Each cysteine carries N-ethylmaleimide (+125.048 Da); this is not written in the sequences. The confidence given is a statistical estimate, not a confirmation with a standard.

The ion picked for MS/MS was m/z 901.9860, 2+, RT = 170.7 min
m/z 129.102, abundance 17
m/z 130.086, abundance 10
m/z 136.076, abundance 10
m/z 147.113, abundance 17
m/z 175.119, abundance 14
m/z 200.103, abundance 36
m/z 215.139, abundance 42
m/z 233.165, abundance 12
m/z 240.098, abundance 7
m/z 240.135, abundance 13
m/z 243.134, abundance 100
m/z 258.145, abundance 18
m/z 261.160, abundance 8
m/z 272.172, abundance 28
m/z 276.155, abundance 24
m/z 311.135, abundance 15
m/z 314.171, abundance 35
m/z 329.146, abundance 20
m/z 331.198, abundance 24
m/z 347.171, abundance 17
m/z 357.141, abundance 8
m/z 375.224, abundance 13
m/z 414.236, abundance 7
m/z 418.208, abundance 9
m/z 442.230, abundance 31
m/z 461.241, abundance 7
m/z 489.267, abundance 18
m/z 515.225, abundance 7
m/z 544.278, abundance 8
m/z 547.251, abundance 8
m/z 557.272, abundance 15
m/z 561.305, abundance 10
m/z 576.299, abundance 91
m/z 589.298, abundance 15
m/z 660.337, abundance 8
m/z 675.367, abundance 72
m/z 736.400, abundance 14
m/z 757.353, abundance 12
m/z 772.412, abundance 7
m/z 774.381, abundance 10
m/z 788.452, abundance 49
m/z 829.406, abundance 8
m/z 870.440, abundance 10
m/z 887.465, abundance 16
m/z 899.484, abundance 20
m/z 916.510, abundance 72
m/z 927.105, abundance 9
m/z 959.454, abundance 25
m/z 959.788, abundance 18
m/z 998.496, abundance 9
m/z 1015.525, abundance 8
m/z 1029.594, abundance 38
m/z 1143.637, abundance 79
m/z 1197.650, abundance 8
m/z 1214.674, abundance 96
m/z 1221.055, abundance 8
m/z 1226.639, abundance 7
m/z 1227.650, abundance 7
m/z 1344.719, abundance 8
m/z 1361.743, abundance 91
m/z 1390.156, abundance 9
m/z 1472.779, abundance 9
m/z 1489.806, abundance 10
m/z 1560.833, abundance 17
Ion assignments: y1-H2O = 129.10; y1-NH3 = 130.09; y1 = 147.11; internal AQ = 200.10; a2 = 215.14; b2 = 243.13; y2-H2O = 258.15; y2 = 276.16; internal EAQ-H2O = 311.14; b3 = 314.17; internal EAQ = 329.15; internal AQF = 347.17; y3 = 375.22; a4 = 414.24; internal AQFA = 418.21; b4 = 442.23; y4 = 489.27; a5 = 561.31; y5 = 576.30; b5 = 589.30; b6 = 660.34; y6 = 675.37; y13-H2O++ = 736.40; b7-NH3 = 757.35; y14-NH3++ = 772.41; b7 = 774.38; y7 = 788.45; b8-NH3 = 870.44; b8 = 887.47; y8-NH3 = 899.48; y8 = 916.51; b9-NH3 = 998.50; b9 = 1015.53; y9 = 1029.59; y10 = 1143.64; y11-NH3 = 1197.65; y11 = 1214.67; y12-NH3 = 1344.72; y12 = 1361.74; y13-NH3 = 1472.78; y13 = 1489.81; y14 = 1560.83
First choice: LEAQFANLQIVSNVEK (99%)
Mods: none | Elemental formula: C80H131N21O26 | Calculated monoisotopic mass: 1801.9574 Da | Explained intensity: 82% | Bonds covered: 14 of 15 | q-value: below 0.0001 | Neutral mass: 1801.957 Da | Residues the ladder does not order: L1-E2

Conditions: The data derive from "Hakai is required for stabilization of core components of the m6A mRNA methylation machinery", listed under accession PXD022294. In terms of species, the sample is from Drosophila melanogaster. For digestion, trypsin was used. Acquired on Q Exactive Plus with HCD.